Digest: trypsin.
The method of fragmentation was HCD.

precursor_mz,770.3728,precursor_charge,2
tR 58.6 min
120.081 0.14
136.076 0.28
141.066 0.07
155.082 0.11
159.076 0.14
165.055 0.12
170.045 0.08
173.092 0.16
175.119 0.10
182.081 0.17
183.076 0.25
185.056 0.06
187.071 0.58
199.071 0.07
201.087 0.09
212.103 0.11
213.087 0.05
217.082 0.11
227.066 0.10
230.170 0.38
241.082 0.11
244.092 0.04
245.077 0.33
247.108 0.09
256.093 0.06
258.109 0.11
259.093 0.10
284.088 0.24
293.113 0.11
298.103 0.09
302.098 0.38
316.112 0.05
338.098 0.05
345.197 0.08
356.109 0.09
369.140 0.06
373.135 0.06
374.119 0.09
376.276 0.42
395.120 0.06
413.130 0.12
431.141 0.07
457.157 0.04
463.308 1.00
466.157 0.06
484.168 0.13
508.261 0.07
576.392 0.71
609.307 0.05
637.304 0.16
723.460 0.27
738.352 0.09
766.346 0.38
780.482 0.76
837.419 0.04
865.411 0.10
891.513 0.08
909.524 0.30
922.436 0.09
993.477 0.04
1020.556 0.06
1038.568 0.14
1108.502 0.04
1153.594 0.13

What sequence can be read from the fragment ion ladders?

The precursor ion at m/z 770.3728 carries charge 2+, so its neutral mass is 1538.731 Da.

Start at 19.018 (water plus a proton) and follow the y series from the C-terminus:
y1 376.276: +357.258 = K(+229.16)
y2 463.308: +87.032 = S
y3 576.392: +113.084 = L/I
y4 723.460: +147.068 = F
y5 780.482: +57.022 = G
y6 909.524: +129.042 = E
y7 1038.568: +129.044 = E
y8 1153.594: +115.026 = D
Going from the last y ion to the whole peptide (MH+): 386.14 = an unassigned stretch

b series from the N-terminal end, starting value H+ (1.007):
b2 201.087: +200.080 = a gap that fits A + E (order open)
b3 258.109: +57.022 = G

b 258.109 plus y 1153.594 differs from the neutral mass plus two protons by 129.04 = E

From these steps alone: (200.080 Da)GEDEEGFLSK[TMT6plex]. Mass does not tell L from I, so L stands for either.

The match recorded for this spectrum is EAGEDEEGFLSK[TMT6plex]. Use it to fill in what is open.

The gap of 200.080 is EA, calculated 200.080.
Its calculated mass is 1538.730 Da, and the precursor gives 1538.731.

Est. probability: 0.99
Assignments: 120.081 Imm-F, 159.076 GE-CO internal, 173.092 a2, 183.076 b2-H2O, 187.071 GE internal, 201.087 b2, 217.082 ED-CO internal, 227.066 ED-H2O internal, 230.170 cleaved tag, 241.082 EE-H2O internal, 245.077 ED internal, 258.109 b3, 259.093 EE internal, 284.088 GED-H2O internal, 298.103 EEG-H2O internal, 302.098 GED internal, 316.112 EEG internal, 356.109 EDE-H2O internal, 369.140 b4-H2O, 373.135 AGED internal, 374.119 EDE internal, 376.276 y1, 431.141 GEDE internal, 463.308 y2, 484.168 b5-H2O, 576.392 y3, 723.460 y4, 780.482 y5, 891.513 y6-H2O, 909.524 y6, 1020.556 y7-H2O, 1038.568 y7, 1153.594 y8